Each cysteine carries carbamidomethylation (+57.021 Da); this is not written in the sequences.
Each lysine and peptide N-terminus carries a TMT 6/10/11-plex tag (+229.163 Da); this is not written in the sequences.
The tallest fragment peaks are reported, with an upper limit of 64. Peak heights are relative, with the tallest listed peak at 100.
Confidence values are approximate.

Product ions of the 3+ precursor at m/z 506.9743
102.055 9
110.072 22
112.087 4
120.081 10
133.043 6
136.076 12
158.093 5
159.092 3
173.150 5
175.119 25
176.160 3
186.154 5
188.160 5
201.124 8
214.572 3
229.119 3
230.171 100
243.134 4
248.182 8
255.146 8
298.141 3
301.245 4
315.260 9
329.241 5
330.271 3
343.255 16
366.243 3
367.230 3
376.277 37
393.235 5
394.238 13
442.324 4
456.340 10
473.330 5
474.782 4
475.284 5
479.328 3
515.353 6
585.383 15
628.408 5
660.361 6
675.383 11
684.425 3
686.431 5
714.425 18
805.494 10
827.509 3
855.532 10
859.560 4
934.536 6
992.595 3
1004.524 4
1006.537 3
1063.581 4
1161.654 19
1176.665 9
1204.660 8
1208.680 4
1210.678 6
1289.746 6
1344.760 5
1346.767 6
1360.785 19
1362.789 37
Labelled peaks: 102.055 is E immonium | 112.087 is R-NH3 immonium | 133.043 is C(cam) immonium | 230.171 is cleaved tag | 315.260 is a1 | 343.255 is b1 | 376.277 is y1 | 456.340 is b2 | 515.353 is y2-NH3 | 585.383 is b3 | 675.383 is y3-NH3 | 686.431 is a4 | 714.425 is b4 | 805.494 is y4 | 827.509 is b5 | 934.536 is y5 | 1063.581 is y6 | 1176.665 is y7
Best candidate: IIEEICRK - 99%
Modifications: only the fixed ones | Formula: C61[13C]8H121N15[15N]2O18S | Theoretical neutral mass: 1517.9005 Da | Precursor mass error: +0.4 ppm | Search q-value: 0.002 | Source protein: E3 ubiquitin-protein ligase UBR3 (UBR3, Q6ZT12) | Position in protein: 1152-1159 | Observed mass: 1517.901 Da

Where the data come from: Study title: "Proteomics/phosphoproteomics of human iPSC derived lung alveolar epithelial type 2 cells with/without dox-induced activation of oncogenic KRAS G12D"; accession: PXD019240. The sample was taken from Homo sapiens. Digestion enzyme: trypsin. Mass spectrometer used: Q Exactive HF-X. These are deconvoluted peaks, so an ion of higher charge, the precursor included, can appear at its 1+ m/z.